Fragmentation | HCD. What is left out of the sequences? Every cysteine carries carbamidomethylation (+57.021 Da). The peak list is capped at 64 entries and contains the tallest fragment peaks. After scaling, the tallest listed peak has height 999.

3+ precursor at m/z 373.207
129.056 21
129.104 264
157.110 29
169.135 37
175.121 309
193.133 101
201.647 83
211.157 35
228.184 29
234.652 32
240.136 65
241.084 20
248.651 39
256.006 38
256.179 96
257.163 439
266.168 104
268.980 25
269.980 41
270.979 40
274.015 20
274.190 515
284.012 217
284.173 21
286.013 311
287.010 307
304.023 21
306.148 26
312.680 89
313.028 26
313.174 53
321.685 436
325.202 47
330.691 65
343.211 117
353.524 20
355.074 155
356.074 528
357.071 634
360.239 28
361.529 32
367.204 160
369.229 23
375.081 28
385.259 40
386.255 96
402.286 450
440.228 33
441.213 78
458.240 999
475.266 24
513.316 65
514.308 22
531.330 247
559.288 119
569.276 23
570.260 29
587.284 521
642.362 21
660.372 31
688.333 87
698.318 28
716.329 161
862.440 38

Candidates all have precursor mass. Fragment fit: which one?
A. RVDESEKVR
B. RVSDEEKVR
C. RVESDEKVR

B, RVSDEEKVR. The b and y ions that match come to 10 for A, 14 for B and 10 for C.

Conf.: almost certain
Assignments: 175.121 = y1; 274.190 = y2; 402.286 = y3; 201.647 = y3^2; 531.330 = y4; 266.168 = y4^2; 660.372 = y5; 330.691 = y5^2; 862.440 = y7; 256.179 = b2; 343.211 = b3; 458.240 = b4; 587.284 = b5; 716.329 = b6; 157.110 = y1-H2O; 257.163 = y2-NH3; 385.259 = y3-NH3; 193.133 = y3-NH3^2; 513.316 = y4-H2O; 514.308 = y4-NH3; 642.362 = y5-H2O; 321.685 = y5-H2O^2; 325.202 = b3-H2O; 440.228 = b4-H2O; 441.213 = b4-NH3; 569.276 = b5-H2O; 570.260 = b5-NH3; 698.318 = b6-H2O; 228.184 = a2; 559.288 = a5; 688.333 = a6; 367.204 = prec-H2O^3